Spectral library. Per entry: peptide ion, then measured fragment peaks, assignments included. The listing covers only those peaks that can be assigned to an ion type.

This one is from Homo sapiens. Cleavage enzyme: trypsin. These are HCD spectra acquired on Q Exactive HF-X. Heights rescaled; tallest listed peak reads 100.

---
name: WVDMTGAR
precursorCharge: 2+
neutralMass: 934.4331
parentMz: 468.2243
msms:
  104.053: 15  # imm M
  158.093: 11  # y1-NH3+
  159.092: 60  # imm W
  175.119: 37  # y1+
  258.160: 68  # a2+
  286.152: 13  # b2+
  404.222: 13  # y4+
  535.263: 30  # y5+
  650.291: 100  # y6+
  749.363: 32  # y7+
Probability: 99%